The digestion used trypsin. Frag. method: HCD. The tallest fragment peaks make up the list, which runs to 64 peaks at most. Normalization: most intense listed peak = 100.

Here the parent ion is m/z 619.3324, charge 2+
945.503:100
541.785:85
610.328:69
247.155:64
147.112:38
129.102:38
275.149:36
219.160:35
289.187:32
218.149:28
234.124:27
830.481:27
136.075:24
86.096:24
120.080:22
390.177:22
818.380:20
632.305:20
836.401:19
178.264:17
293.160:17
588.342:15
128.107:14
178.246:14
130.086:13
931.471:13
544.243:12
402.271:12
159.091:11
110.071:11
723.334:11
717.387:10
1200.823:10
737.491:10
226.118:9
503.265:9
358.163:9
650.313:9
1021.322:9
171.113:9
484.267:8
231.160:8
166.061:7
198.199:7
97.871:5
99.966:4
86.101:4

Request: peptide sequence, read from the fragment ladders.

Since the precursor at m/z 619.3324 has charge 2+, its neutral mass is 1236.650 Da.

Reading the y ions from the C-terminus, with water plus a proton (19.018) as the start:
y1 147.112: +128.094 = K
y2 218.149: +71.037 = A
y3 289.187: +71.038 = A
y4 402.271: +113.084 = L/I
y6 717.387: +315.116 = perhaps E + W (order unknown)
y7 830.481: +113.094 = L/I
y8 945.503: +115.022 = D
Remainder from the last y ion to MH+: 292.15 = an unresolved gap

The b ions, taken from the N-terminus, build up from a proton (1.007):
b 293.160: +292.153 = an unresolved gap
b 650.313: +357.153 = an unresolved gap

Across the two ladders, b 650.313 to the complement of y 717.387: 129.04 = E
Across the two ladders, b 650.313 to the complement of y 402.271: 186.08 = W

The steps fix [292.153]DLEWLAAK, where a mass stands for residues that they leave open. Leu and Ile weigh the same, so both are written L.

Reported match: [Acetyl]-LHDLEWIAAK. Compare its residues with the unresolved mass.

- [Acetyl]-LH: calculated 292.154, observed 292.153
The whole peptide comes to 1236.650 Da, against 1236.650 measured.

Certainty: 90%
Ions assigned: 86.096 (immonium L/I), 110.071 (immonium H), 128.107 (a1), 129.102 (y1-18), 130.086 (y1-17), 147.112 (y1), 159.091 (immonium W), 218.149 (y2), 275.149 (b2-18), 289.187 (y3), 293.160 (b2), 358.163 (int(DLE)), 390.177 (b3-18), 402.271 (y4), 503.265 (b4-18), 541.785 (y9(2+)), 544.243 (int(DLEW)), 610.328 (precursor-18(2+)), 632.305 (b5-18), 650.313 (b5), 717.387 (y6), 818.380 (b6-18), 830.481 (y7), 931.471 (b7-18), 945.503 (y8)